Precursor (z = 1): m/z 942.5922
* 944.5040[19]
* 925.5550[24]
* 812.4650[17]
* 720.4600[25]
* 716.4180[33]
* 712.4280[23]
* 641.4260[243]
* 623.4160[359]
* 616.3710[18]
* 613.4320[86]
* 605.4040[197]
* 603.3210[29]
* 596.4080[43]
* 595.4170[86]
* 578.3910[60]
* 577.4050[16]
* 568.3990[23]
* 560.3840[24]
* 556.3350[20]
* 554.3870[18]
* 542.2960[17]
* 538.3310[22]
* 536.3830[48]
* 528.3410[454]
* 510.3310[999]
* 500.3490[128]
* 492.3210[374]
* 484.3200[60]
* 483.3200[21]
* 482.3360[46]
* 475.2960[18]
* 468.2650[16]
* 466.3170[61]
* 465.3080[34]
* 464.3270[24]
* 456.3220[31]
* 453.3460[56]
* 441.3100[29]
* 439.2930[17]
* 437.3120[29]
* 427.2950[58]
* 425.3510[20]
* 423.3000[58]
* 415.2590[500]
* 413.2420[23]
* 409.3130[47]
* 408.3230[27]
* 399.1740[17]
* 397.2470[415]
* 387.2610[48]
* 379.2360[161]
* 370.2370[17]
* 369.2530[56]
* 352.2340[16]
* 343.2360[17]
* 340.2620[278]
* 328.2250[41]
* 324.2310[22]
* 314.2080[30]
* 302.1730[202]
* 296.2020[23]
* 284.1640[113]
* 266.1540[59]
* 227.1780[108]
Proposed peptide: ILISTLPSV
Confidence: 0.99
Also possible: -
Modifications: none; Theoretical neutral mass: 941.5797 Da; Precursor mass error: +5.5 ppm; Explained intensity: 66%; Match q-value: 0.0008; Protein: Nesprin-2 (SYNE2, Q8WXH0); Protein positions: 4856-4864; Observed mass: 941.585 Da
Ions assigned:
227.1780 → b2
284.1640 → y3-H2O
296.2020 → int. LIS-H2O
302.1730 → y3
314.2080 → int. LIS
340.2620 → b3
397.2470 → y4-H2O
415.2590 → y4
427.2950 → b4
500.3490 → a5
510.3310 → b5-H2O
528.3410 → b5
613.4320 → a6
623.4160 → b6-H2O
641.4260 → b6
716.4180 → y7
720.4600 → b7-H2O
925.5550 → p-NH3

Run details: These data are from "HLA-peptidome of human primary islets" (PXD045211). This sample is of Homo sapiens origin. The study asks how interferon-alpha changes the HLA class I peptide repertoire presented by pancreatic beta cells, relevant to type 1 diabetes. This dataset holds the validation arm: HLA-I-bound peptides eluted from untreated primary human islet preparations from two non-diabetic donors, each injected twice. Keep in mind that nobody digested this sample with a protease before measuring it. Source instrument: timsTOF SCP.